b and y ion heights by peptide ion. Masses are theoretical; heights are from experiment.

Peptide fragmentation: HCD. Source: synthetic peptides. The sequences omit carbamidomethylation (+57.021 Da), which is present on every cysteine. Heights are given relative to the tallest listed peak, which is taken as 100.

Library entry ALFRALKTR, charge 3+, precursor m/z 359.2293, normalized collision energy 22
m/z 185.128 intensité 5 b2
m/z 276.167 intensité 3 y2
m/z 372.746 intensité 3 y6^2
m/z 404.262 intensité 5 y3
m/z 446.280 intensité 100 y7^2
m/z 502.822 intensité 31 y8^2
m/z 559.335 intensité 2 b5
m/z 672.419 intensité 2 b6

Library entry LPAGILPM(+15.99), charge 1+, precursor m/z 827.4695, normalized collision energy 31
m/z 166.053 intensité 4 y1
m/z 211.144 intensité 8 b2
m/z 263.106 intensité 81 y2
m/z 339.203 intensité 61 b4
m/z 376.190 intensité 23 y3
m/z 452.287 intensité 100 b5
m/z 565.371 intensité 46 b6
m/z 714.385 intensité 4 y7

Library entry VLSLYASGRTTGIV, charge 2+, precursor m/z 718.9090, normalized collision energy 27
m/z 118.086 intensité 5 y1
m/z 213.160 intensité 47 b2
m/z 231.170 intensité 8 y2
m/z 288.192 intensité 2 y3
m/z 300.192 intensité 41 b3
m/z 389.239 intensité 2 y4
m/z 413.276 intensité 10 b4
m/z 490.287 intensité 1 y5
m/z 512.775 intensité 5 y10^2
m/z 569.317 intensité 2 y11^2
m/z 575.317 intensité 1 b11^2
m/z 576.339 intensité 7 b5
m/z 603.828 intensité 11 b12^2
m/z 612.833 intensité 3 y12^2
m/z 646.388 intensité 10 y6
m/z 647.376 intensité 5 b6
m/z 660.370 intensité 5 b13^2
m/z 669.375 intensité 1 y13^2
m/z 703.410 intensité 30 y7
m/z 734.408 intensité 1 b7
m/z 790.442 intensité 65 y8
m/z 861.479 intensité 97 y9
m/z 947.531 intensité 5 b9
m/z 1024.542 intensité 100 y10
m/z 1048.579 intensité 5 b10
m/z 1137.626 intensité 17 y11
m/z 1149.626 intensité 7 b11
m/z 1206.648 intensité 32 b12
m/z 1224.658 intensité 59 y12
m/z 1319.732 intensité 6 b13
m/z 1337.742 intensité 2 y13

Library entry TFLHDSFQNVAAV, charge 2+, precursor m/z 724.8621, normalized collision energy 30
m/z 118.086 intensité 19 y1
m/z 189.123 intensité 35 y2
m/z 249.123 intensité 10 b2
m/z 260.160 intensité 11 y3
m/z 359.229 intensité 4 y4
m/z 362.207 intensité 2 b3
m/z 424.701 intensité 1 b7^2
m/z 488.730 intensité 29 b8^2
m/z 499.266 intensité 7 b4
m/z 545.751 intensité 100 b9^2
m/z 595.285 intensité 45 b10^2
m/z 614.293 intensité 10 b5
m/z 630.804 intensité 8 b11^2
m/z 666.323 intensité 2 b12^2
m/z 701.325 intensité 8 b6
m/z 848.394 intensité 16 b7
m/z 976.452 intensité 38 b8
m/z 1090.495 intensité 67 b9
m/z 1189.564 intensité 23 b10
m/z 1260.601 intensité 12 b11
m/z 1331.638 intensité 3 b12

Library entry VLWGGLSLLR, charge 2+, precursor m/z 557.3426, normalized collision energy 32
m/z 175.119 intensité 8 y1
m/z 213.160 intensité 22 b2
m/z 288.203 intensité 5 y2
m/z 401.287 intensité 4 y3
m/z 451.266 intensité 5 y8^2
m/z 456.261 intensité 4 b4
m/z 488.319 intensité 12 y4
m/z 601.403 intensité 7 y5
m/z 658.425 intensité 24 y6
m/z 715.446 intensité 81 y7
m/z 901.525 intensité 100 y8
m/z 1014.609 intensité 6 y9

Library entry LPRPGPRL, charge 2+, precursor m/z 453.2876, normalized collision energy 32
m/z 132.102 intensité 3 y1
m/z 348.219 intensité 1 y6^2
m/z 367.245 intensité 3 b3
m/z 387.740 intensité 5 b7^2
m/z 396.746 intensité 100 y7^2
m/z 521.319 intensité 2 b5
m/z 539.330 intensité 16 y5